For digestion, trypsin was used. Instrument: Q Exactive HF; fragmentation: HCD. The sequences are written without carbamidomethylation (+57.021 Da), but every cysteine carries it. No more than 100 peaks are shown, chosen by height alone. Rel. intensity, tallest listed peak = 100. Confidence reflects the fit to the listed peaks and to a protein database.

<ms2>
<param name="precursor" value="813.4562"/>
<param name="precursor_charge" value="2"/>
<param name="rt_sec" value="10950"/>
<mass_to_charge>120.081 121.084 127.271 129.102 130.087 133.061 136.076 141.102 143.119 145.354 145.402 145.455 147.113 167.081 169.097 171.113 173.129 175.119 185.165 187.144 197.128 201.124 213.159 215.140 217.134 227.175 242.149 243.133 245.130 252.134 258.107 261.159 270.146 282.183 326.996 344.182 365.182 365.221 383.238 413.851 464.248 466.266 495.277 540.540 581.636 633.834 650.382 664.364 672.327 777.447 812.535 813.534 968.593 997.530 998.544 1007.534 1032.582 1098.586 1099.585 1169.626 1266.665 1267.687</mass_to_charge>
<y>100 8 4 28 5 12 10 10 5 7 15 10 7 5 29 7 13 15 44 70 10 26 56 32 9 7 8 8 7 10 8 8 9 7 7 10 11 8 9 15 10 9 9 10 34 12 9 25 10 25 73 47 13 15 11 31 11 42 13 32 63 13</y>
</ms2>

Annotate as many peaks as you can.
120.08 imm. F | 121.08 imm. F isotope | 129.10 y1-18 | 130.09 y1-17 | 136.08 imm. Y | 141.10 int PA-28 | 147.11 y1 | 169.10 int PA | 173.13 int LS-28 | 185.17 a2 | 201.12 int LS | 213.16 b2 | 217.13 int FP-28 | 245.13 int FP | 252.13 int PAT-18 | 261.16 int LF | 270.15 int PAT | 365.18 y2 | 464.25 y3 | 633.83 y11^2+ | 664.36 y5 | 777.45 y6 | 997.53 y8 | 1098.59 y9 | 1099.59 y9 isotope | 1169.63 y10 | 1266.67 y11

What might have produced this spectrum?
VLFPATGYLSIVW[+31.9898]K (probable, 90%)

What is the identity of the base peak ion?
m/z 120.081 is assigned as imm. F, that is, the immonium ion of phenylalanine.

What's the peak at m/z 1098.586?
The signal at m/z 1098.586 is annotated y9: the last 9 residues (TGYLSIVWK), charge 1+.

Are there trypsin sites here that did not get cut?
None present.

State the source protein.
Fatty acid synthase (FASN, P49327), residues 884 to 897.